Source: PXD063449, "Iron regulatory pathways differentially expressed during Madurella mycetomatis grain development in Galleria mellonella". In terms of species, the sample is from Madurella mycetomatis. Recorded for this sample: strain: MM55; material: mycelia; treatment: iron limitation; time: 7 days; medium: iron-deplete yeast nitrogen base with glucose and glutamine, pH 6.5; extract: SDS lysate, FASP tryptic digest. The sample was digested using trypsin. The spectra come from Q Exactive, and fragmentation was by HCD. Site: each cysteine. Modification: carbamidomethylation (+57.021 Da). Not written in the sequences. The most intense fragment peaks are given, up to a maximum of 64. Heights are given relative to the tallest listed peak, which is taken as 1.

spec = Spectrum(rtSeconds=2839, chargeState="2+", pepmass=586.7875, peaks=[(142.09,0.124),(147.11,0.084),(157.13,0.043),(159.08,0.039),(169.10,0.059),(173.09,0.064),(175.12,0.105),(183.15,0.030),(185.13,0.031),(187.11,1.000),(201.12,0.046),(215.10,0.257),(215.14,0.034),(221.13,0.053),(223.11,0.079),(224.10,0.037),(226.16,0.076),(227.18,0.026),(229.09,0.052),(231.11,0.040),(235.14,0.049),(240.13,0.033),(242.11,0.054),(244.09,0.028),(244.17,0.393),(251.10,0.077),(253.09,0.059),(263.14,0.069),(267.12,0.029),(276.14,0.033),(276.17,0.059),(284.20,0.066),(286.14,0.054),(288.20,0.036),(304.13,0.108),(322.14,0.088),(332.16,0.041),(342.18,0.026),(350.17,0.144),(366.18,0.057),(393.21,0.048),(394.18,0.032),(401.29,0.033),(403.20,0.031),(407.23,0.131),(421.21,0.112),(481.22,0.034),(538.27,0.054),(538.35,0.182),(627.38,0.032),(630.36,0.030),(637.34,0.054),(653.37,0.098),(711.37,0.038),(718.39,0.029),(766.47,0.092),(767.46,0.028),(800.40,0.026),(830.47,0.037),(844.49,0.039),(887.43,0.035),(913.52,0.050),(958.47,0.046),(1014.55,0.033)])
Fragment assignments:
- 147.11: y1
- 244.17: y2
- 407.23: y3
- 538.27: y4
- 637.34: y5
- 800.40: y6
- 887.43: y7
- 958.47: y8
- 215.10: b2
- 286.14: b3
- 226.16: y2-H2O
- 187.11: a2
- 159.08: int AS
- 223.11: int SY-CO
- 231.11: int VM
- 235.14: int YV-CO
- 251.10: int SY
- 263.14: int YV
- 304.13: int ASY-H2O
- 322.14: int ASY
- 332.16: int SYV-H2O
- 350.17: int SYV
- 394.18: int YVM
- 421.21: int VASY
Candidate: DVASYVMYPK, confident
Molecular formula: C54H81N11O16S
Monoisotopic mass: 1171.5583 Da
Error: +1.8 ppm
Explained intensity: 60%
Backbone bonds with an ion: 8 of 9
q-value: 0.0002
Protein match: Pyruvate carboxylase (MMYC01_202948, A0A175WCZ7)
Residues: 1015-1024
Observed mass: 1171.560 Da
Termini: one end was not made by the enzyme
Residues the ladder does not order: D1-V2